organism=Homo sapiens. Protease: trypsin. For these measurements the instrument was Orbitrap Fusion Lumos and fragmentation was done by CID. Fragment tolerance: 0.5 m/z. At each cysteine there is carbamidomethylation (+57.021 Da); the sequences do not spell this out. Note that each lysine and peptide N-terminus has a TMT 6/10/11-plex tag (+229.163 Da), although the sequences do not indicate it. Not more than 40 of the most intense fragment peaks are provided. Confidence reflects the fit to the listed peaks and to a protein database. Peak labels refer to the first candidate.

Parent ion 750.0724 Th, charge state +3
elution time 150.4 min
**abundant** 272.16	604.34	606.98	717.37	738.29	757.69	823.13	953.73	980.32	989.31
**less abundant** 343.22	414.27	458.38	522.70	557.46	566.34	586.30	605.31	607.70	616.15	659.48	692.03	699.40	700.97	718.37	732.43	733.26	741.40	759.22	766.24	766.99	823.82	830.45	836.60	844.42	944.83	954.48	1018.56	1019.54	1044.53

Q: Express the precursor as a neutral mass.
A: 2247.195 Da; that is (m/z − 1.00728) times 3.

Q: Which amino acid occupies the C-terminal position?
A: The residue is arginine (R).

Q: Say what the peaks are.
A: 272.16 -> y2, 343.22 -> y3, 414.27 -> y4, 458.38 -> b7^2+, 557.46 -> b9-H2O^2+, 566.34 -> b9^2+, 586.30 -> y5-H2O, 604.34 -> y5, 605.31 -> y5 isotope, 606.98 -> b10-H2O^2+, 616.15 -> b10^2+, 659.48 -> b11^2+, 699.40 -> y6-H2O, 700.97 -> b12-H2O^2+, 717.37 -> y6, 718.37 -> y6 isotope, 757.69 -> b13-H2O^2+, 759.22 -> y14^2+, 823.13 -> b14^2+, 830.45 -> y7, 844.42 -> b6, 953.73 -> b16^2+, 989.31 -> b17^2+, 1018.56 -> y9, 1019.54 -> y9 isotope, 1044.53 -> b8

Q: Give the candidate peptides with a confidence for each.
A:
1. ELDSGLAESVSTLIW(+3.99)AAPR 0.90